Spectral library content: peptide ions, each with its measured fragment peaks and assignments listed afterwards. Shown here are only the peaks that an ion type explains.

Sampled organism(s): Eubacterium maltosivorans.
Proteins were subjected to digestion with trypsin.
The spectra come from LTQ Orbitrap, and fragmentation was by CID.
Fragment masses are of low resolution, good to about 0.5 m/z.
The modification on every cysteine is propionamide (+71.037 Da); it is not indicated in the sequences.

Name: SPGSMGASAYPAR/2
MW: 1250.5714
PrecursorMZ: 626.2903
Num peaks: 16
329.18 15 b4
343.35 44 y3
442.25 48 b5-H2O
460.20 17 b5
499.22 11 b6-H2O
506.36 61 y4
570.31 15 b7-H2O
582.86 32 y12^2
617.25 62 precursor-H2O^2
664.37 42 y6
665.52 15 y6 13C
735.57 24 y7
746.17 15 b9
792.48 100 y8
909.25 18 b10
923.42 31 y9
Estimated probability: 99%

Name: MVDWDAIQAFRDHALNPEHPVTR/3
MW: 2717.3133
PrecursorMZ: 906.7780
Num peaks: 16
472.37 29 y4
609.52 16 y5
771.79 20 y13^2
829.06 53 b14^2
835.63 59 y7
836.83 17 y7 13C
885.59 100 b15^2
942.54 81 b16^2
944.68 46 y16^2
949.65 40 y8
1001.43 54 y17^2
1062.55 45 y9
1094.41 29 y19^2
1124.43 48 b19^2
1187.51 28 y20^2
1244.84 89 y21^2
Estimated probability: 99%

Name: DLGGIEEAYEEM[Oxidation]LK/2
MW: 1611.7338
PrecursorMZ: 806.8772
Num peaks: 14
343.22 11 b4
456.17 11 b5
665.31 40 y5
692.71 35 y12^2
714.20 36 b7
785.28 45 b8
828.28 39 y6
899.31 47 y7
948.33 42 b9
1028.61 53 y8
1157.47 100 y9
1206.26 22 b11
1384.47 15 y12
1466.59 19 b13
Estimated probability: 99%